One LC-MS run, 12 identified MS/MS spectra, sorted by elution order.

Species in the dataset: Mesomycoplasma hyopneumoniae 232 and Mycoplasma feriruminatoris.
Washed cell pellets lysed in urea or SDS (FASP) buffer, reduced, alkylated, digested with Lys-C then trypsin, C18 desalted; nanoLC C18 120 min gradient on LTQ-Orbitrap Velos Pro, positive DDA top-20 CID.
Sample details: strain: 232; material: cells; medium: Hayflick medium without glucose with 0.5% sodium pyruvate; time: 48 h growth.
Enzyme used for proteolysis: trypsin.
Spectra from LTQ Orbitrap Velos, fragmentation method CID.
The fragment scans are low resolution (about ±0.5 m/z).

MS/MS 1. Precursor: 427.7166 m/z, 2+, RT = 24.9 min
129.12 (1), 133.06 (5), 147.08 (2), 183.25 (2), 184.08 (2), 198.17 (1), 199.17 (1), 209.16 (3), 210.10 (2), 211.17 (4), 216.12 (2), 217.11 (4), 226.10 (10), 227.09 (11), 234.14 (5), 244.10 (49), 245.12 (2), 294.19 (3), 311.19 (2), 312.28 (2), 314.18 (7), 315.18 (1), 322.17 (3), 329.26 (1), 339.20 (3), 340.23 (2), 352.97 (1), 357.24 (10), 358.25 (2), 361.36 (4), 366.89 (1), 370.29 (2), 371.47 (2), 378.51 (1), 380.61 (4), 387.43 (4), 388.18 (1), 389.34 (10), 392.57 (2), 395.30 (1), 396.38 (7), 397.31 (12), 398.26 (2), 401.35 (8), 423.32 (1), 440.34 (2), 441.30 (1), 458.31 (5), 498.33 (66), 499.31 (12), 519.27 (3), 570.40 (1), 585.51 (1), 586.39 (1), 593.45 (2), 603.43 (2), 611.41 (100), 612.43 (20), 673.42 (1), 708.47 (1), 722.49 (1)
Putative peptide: DQITYSK
Confidence: firm
Could also be: none close
Peak labels: {"147.08": "y1", "217.11": "y2-NH3", "226.10": "b2-H2O", "227.09": "b2-NH3", "234.14": "y2", "244.10": "b2", "339.20": "b3-H2O", "357.24": "b3", "358.25": "b3 isotope", "370.29": "y6++", "397.31": "y3", "398.26": "y3 isotope", "440.34": "b4-H2O", "458.31": "b4", "498.33": "y4", "499.31": "y4 isotope", "611.41": "y5", "612.43": "y5 isotope"}

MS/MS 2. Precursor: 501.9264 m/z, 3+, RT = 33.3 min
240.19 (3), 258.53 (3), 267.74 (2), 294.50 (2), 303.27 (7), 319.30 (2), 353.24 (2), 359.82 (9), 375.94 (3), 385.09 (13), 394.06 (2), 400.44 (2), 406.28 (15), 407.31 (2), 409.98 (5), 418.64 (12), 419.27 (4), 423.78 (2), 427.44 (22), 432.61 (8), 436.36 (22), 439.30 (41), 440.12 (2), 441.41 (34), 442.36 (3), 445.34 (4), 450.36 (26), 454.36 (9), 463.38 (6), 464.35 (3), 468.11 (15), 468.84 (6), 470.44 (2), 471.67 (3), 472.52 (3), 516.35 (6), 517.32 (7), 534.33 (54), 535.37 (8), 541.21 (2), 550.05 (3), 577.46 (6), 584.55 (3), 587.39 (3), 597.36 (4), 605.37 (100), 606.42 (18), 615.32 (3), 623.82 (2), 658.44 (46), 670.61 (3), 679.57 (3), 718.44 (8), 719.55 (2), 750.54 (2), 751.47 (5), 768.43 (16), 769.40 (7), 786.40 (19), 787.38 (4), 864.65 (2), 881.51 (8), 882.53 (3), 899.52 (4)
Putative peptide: EKLEDGNIAQSATK
Confidence: firm
Could also be: none close
Peak labels: {"240.19": "b2-H2O", "319.30": "y3", "353.24": "b3-H2O", "359.82": "y7++", "406.28": "y4", "407.31": "y4 isotope", "436.36": "y9-H2O++", "441.41": "b8-H2O++", "445.34": "y9++", "450.36": "b8++", "516.35": "y5-H2O", "517.32": "y5-NH3", "534.33": "y5", "535.37": "y5 isotope", "597.36": "b5-H2O", "605.37": "y6", "606.42": "y6 isotope", "615.32": "b5", "623.82": "y12++", "718.44": "y7", "719.55": "y7 isotope", "768.43": "b7-H2O", "786.40": "b7", "787.38": "b7 isotope", "881.51": "b8-H2O", "882.53": "b8-H2O isotope", "899.52": "b8"}

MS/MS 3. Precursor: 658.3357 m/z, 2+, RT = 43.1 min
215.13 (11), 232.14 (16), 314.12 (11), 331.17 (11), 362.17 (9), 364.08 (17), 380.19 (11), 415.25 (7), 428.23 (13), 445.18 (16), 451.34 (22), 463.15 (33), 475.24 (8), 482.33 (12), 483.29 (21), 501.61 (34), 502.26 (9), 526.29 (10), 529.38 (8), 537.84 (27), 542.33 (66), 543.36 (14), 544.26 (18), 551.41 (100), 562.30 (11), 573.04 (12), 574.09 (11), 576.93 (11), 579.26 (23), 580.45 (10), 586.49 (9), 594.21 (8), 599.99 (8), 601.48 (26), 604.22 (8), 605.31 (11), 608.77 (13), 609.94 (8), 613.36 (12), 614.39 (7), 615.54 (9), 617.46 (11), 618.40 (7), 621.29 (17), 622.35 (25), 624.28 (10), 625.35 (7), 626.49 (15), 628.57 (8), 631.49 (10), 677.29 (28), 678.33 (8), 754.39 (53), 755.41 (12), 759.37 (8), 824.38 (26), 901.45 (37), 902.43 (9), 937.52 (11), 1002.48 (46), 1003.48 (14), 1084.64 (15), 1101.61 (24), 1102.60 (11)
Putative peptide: TIVTM(ox)DPPNVGR
Confidence: firm
Could also be: none close
Peak labels: {"215.13": "b2", "232.14": "y2", "314.12": "b3 or y3-NH3", "331.17": "y3", "415.25": "b4", "428.23": "y4-NH3", "445.18": "y4", "451.34": "y8++", "501.61": "y9++", "542.33": "y5", "543.36": "y5 isotope", "544.26": "b5-H2O", "551.41": "y10++", "562.30": "b5", "622.35": "y6-NH3", "677.29": "b6", "678.33": "b6 isotope", "754.39": "y7", "755.41": "y7 isotope", "901.45": "y8", "902.43": "y8 isotope", "1002.48": "y9", "1003.48": "y9 isotope", "1084.64": "b10", "1101.61": "y10", "1102.60": "y10 isotope"}

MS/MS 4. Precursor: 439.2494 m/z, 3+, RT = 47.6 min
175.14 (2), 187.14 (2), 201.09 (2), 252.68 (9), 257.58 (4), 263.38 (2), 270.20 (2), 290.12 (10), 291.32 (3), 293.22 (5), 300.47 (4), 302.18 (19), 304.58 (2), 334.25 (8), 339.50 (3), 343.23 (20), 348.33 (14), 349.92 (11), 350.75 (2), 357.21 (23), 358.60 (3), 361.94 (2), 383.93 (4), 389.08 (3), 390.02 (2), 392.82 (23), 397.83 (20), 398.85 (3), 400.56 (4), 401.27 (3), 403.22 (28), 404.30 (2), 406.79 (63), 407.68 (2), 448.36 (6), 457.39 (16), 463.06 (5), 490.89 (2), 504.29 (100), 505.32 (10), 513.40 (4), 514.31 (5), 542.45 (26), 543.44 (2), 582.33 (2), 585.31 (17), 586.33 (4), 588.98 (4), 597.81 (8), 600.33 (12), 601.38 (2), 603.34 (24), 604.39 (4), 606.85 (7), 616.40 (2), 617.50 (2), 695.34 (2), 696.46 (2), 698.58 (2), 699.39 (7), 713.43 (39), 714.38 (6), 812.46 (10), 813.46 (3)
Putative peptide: LRQDSLVTIDR
Confidence: firm
Could also be: none close
Peak labels: {"175.14": "y1", "252.68": "y4++", "270.20": "b2", "290.12": "y2", "302.18": "y5++", "348.33": "b6-H2O++", "349.92": "y6-H2O++", "357.21": "b6++", "397.83": "b7-H2O++", "403.22": "y3", "404.30": "y3 isotope", "406.79": "b7++", "457.39": "b8++", "504.29": "y4", "505.32": "y4 isotope", "513.40": "b4", "582.33": "b5-H2O", "585.31": "y5-H2O", "600.33": "b5", "601.38": "b5 isotope", "603.34": "y5", "604.39": "y5 isotope", "713.43": "b6", "714.38": "b6 isotope", "812.46": "b7", "813.46": "b7 isotope"}

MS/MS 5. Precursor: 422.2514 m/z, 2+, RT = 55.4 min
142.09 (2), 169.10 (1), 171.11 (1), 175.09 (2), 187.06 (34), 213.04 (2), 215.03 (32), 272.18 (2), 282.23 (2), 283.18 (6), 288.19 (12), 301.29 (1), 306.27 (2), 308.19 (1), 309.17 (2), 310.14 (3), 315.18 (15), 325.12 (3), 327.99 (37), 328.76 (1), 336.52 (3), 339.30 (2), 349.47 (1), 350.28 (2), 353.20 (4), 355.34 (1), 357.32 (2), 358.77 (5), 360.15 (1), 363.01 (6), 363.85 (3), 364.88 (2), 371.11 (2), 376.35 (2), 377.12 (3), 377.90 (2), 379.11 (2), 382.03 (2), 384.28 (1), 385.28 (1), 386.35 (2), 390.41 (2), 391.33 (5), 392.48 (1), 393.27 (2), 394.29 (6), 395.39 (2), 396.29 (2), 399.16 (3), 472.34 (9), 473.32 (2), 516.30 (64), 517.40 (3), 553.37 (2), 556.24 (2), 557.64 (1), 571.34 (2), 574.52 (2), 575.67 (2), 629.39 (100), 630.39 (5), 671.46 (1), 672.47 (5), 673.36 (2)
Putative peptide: DVIVEIR
Confidence: firm
Could also be: none close
Peak labels: {"175.09": "y1", "187.06": "a2", "215.03": "b2", "288.19": "y2", "310.14": "b3-H2O", "315.18": "y5++", "327.99": "b3", "516.30": "y4", "517.40": "y4 isotope", "556.24": "b5", "629.39": "y5", "630.39": "y5 isotope"}

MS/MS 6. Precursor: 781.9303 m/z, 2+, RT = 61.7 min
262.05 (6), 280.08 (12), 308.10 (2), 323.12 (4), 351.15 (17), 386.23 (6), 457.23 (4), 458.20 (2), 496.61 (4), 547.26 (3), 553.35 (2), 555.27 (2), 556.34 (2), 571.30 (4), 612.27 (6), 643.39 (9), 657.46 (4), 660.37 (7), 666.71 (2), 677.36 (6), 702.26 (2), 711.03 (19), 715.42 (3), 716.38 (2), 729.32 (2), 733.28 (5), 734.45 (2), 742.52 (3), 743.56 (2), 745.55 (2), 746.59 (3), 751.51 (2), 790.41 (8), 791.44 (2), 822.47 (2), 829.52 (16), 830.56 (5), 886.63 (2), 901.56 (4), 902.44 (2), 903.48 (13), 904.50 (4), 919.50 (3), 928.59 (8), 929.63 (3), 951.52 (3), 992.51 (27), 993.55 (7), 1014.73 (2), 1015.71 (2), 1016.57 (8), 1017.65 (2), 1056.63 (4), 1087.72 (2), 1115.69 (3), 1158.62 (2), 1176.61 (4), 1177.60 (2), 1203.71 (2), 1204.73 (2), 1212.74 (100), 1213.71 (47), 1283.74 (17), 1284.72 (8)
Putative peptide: AAHAPVIIIQNEMR
Confidence: firm
Could also be: none close
Peak labels: {"262.05": "b3-H2O", "280.08": "b3", "323.12": "a4", "351.15": "b4", "547.26": "b6", "643.39": "b7-NH3", "660.37": "b7", "677.36": "y5", "711.03": "y12++", "746.59": "y13++", "790.41": "y6", "791.44": "y6 isotope", "886.63": "b9", "903.48": "y7", "904.50": "y7 isotope", "1016.57": "y8", "1017.65": "y8 isotope", "1115.69": "y9", "1212.74": "y10", "1213.71": "y10 isotope", "1283.74": "y11", "1284.72": "y11 isotope"}

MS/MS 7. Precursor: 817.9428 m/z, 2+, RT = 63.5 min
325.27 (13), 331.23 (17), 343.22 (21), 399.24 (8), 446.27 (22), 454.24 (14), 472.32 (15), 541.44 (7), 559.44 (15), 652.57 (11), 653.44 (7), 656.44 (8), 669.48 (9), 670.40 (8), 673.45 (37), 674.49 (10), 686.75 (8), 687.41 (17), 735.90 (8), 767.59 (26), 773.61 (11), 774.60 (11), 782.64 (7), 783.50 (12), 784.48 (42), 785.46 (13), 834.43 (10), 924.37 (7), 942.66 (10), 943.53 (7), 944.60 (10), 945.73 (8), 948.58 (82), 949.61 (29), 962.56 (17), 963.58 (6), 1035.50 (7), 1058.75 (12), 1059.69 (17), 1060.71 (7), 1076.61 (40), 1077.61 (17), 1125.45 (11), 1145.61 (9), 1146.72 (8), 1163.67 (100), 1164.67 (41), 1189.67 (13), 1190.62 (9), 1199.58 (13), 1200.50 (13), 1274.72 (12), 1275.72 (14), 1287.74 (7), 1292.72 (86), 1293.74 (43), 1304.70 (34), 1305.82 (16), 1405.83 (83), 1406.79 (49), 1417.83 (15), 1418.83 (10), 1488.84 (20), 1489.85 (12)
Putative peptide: TKIESQFQNLDLAK
Confidence: firm
Could also be: none close
Peak labels: {"325.27": "b3-H2O", "331.23": "y3", "343.22": "b3", "446.27": "y4", "454.24": "b4-H2O", "472.32": "b4", "559.44": "y5 or b5", "656.44": "y6-NH3", "669.48": "b6-H2O", "673.45": "y6", "674.49": "y6 isotope", "687.41": "b6", "735.90": "b13-H2O++", "767.59": "y13++", "783.50": "y7-H2O", "784.48": "y7-NH3", "785.46": "y7-NH3 isotope", "834.43": "b7", "944.60": "b8-H2O", "948.58": "y8", "949.61": "y8 isotope", "962.56": "b8", "963.58": "b8 isotope", "1059.69": "y9-NH3 or b9-NH3", "1076.61": "y9", "1077.61": "y9 isotope", "1145.61": "y10-H2O", "1146.72": "y10-H2O isotope", "1163.67": "y10", "1164.67": "y10 isotope", "1189.67": "b10", "1190.62": "b10 isotope", "1274.72": "y11-H2O", "1275.72": "y11-NH3", "1287.74": "b11-NH3", "1292.72": "y11", "1293.74": "y11 isotope", "1304.70": "b11", "1305.82": "b11 isotope", "1405.83": "y12", "1406.79": "y12 isotope", "1417.83": "b12", "1418.83": "b12 isotope", "1488.84": "b13", "1489.85": "b13 isotope"}

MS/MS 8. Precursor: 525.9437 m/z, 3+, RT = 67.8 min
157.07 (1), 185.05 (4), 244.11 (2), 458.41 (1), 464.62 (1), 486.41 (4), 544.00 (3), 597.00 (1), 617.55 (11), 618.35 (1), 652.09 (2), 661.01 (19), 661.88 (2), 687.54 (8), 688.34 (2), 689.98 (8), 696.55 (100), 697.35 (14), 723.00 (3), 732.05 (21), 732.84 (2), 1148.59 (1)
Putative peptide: LAASFDTAFHGTIPK
Confidence: firm
Could also be: none close
Peak labels: {"185.05": "b2", "244.11": "y2", "486.41": "y9++", "544.00": "y10++", "617.55": "y11++", "661.01": "y12++", "687.54": "y13-H2O++", "696.55": "y13++", "723.00": "y14-H2O++", "732.05": "y14++"}

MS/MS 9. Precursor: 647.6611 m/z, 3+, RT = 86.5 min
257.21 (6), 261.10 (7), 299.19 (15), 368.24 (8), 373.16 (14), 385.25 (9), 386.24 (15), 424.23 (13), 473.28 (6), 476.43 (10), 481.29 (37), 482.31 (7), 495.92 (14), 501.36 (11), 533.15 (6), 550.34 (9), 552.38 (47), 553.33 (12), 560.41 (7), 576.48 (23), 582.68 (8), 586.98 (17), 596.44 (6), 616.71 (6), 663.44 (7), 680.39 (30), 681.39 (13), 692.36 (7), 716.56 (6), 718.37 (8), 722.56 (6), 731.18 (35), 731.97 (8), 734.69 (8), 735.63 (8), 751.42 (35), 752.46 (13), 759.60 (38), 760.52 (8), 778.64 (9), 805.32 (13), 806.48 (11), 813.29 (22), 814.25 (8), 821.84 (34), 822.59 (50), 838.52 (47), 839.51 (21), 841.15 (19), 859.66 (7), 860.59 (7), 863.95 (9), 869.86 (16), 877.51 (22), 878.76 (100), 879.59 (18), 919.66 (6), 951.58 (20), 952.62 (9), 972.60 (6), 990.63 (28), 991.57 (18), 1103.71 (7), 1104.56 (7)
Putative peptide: NALSSADFAILSAQAGYNK
Confidence: firm
Could also be: none close
Peak labels: {"261.10": "y2", "299.19": "b3", "368.24": "b4-H2O", "386.24": "b4", "424.23": "y3", "473.28": "b5", "476.43": "y9++", "481.29": "y4", "482.31": "y4 isotope", "495.92": "b10++", "533.15": "y10++", "552.38": "y5", "553.33": "y5 isotope", "586.98": "b12-H2O++", "663.44": "y6-NH3", "680.39": "y6", "681.39": "y6 isotope", "731.18": "b15++", "751.42": "y7", "752.46": "y7 isotope", "759.60": "b16++", "778.64": "y15++", "821.84": "y16++", "838.52": "y8", "839.51": "y8 isotope", "841.15": "b17++", "877.51": "b9", "878.76": "y17++", "951.58": "y9", "952.62": "y9 isotope", "972.60": "b10-H2O", "990.63": "b10", "991.57": "b10 isotope", "1103.71": "b11"}

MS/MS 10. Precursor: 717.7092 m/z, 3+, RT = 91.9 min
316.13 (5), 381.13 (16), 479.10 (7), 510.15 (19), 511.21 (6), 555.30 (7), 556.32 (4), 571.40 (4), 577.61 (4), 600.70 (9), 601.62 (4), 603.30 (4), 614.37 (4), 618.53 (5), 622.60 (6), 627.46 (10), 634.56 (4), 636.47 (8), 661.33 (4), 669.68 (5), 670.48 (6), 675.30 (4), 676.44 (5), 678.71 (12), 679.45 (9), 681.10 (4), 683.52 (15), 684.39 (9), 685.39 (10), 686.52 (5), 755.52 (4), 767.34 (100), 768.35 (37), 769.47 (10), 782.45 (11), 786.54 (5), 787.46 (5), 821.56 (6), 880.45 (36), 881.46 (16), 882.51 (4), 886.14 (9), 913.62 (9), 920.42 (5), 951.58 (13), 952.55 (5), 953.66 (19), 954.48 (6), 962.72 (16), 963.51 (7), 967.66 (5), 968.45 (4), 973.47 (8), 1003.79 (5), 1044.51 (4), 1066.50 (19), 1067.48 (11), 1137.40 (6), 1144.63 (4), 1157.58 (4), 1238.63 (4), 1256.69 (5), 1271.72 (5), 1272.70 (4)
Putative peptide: VKPTSLGVMTADAIAWEYAK
Confidence: firm
Could also be: none close
Peak labels: {"381.13": "y3", "510.15": "y4", "511.21": "y4 isotope", "600.70": "b12++", "627.46": "b13-H2O++", "636.47": "b13++", "683.52": "b7", "684.39": "b7 isotope", "685.39": "y12++", "767.34": "y6", "768.35": "y6 isotope", "782.45": "b8", "821.56": "b16++", "880.45": "y7", "881.46": "y7 isotope", "886.14": "b17++", "913.62": "b9", "951.58": "y8", "952.55": "y8 isotope", "953.66": "y18-H2O++", "962.72": "y18++", "967.66": "b18++", "1066.50": "y9", "1067.48": "y9 isotope", "1137.40": "y10", "1238.63": "y11", "1271.72": "b13", "1272.70": "b13 isotope"}

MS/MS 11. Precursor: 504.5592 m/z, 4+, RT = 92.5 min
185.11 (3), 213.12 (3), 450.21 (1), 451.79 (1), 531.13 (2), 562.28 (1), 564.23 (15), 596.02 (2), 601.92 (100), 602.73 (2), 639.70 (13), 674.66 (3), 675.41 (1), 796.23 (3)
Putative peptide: VLLVDKPVLSYILESAKK
Confidence: good
Could also be: none close
Peak labels: {"185.11": "a2", "213.12": "b2", "562.28": "y5", "564.23": "y15+++", "601.92": "y16+++", "639.70": "y17+++", "674.66": "y12++", "796.23": "y14++"}

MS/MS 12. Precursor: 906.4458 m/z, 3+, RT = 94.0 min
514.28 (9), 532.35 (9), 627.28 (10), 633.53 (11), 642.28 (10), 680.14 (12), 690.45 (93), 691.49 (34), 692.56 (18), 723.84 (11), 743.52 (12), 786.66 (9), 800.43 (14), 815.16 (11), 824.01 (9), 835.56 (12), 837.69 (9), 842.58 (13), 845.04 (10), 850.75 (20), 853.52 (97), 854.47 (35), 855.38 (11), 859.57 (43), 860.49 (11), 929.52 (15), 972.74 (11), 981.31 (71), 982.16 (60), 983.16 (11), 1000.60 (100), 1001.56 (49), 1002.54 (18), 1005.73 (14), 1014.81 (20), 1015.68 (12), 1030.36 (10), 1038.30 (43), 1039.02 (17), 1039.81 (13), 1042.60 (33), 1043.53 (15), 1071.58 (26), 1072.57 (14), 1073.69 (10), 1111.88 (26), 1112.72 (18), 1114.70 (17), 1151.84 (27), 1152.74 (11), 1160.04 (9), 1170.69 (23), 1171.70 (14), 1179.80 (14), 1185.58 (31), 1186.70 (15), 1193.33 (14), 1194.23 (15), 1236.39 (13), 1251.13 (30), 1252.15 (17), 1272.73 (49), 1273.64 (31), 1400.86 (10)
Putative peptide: GKETPESAEIQFQSNAFYGTMLLR
Confidence: firm
Could also be: none close
Peak labels: {"532.35": "y4", "633.53": "y5", "642.28": "b6", "690.45": "y6", "691.49": "y6 isotope", "800.43": "b8", "824.01": "b15++", "835.56": "y7-H2O", "853.52": "y7", "854.47": "y7 isotope", "859.57": "b16++", "929.52": "b9", "1000.60": "y8", "1001.56": "y8 isotope", "1014.81": "b18++", "1038.30": "y18++", "1042.60": "b10", "1043.53": "b10 isotope", "1071.58": "y9", "1072.57": "y9 isotope", "1151.84": "y20++", "1170.69": "b11", "1171.70": "b11 isotope", "1185.58": "y10", "1186.70": "y10 isotope", "1272.73": "y11", "1273.64": "y11 isotope", "1400.86": "y12"}